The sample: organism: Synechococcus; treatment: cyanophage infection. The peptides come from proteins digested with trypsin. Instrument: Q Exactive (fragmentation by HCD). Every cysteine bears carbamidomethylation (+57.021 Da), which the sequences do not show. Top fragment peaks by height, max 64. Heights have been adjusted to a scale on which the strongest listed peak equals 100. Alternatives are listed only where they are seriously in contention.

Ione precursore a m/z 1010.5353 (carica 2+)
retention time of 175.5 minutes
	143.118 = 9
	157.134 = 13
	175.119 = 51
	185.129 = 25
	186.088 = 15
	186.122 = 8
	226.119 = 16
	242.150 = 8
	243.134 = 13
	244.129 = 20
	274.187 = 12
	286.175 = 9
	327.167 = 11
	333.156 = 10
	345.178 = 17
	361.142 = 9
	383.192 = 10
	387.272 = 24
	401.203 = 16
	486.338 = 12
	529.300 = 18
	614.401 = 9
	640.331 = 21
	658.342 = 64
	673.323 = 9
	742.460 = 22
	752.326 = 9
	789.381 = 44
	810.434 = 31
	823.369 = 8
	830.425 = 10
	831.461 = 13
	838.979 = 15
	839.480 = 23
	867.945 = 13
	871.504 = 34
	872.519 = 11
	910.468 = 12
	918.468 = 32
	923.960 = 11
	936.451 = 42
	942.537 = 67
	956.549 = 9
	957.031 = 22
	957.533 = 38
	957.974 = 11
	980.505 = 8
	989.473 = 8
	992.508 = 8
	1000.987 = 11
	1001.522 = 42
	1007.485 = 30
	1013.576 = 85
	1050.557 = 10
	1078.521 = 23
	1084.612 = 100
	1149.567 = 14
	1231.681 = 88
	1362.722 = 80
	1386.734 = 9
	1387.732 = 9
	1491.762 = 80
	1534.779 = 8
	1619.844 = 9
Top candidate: ALTDKEMFAAAEQQVLVR (very high)
Modified residues: none
Formula: C88H146N24O28S
Calculated mass: 2019.0459 Da
Bonds covered: 16 of 17
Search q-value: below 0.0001
Observed mass: 2019.056 Da
Residues whose order the peaks leave open: A1-L2
Peak labels: 175.119 y1 | 274.187 y2 | 387.272 y3 | 486.338 y4 | 614.401 y5 | 742.460 y6 | 871.504 y7 | 942.537 y8 | 1013.576 y9 | 1084.612 y10 | 1231.681 y11 | 1362.722 y12 | 1491.762 y13 | 810.434 y14++ | 867.945 y15++ | 918.468 y16++ | 185.129 b2 | 286.175 b3 | 401.203 b4 | 529.300 b5 | 658.342 b6 | 789.381 b7 | 936.451 b8 | 1007.485 b9 | 1078.521 b10 | 1149.567 b11 | 383.192 b4-H2O | 640.331 b6-H2O | 989.473 b9-H2O | 157.134 a2 | 1001.522 precursor-H2O++ | 244.129 internal DK | 327.167 internal TDK-H2O | 345.178 internal TDK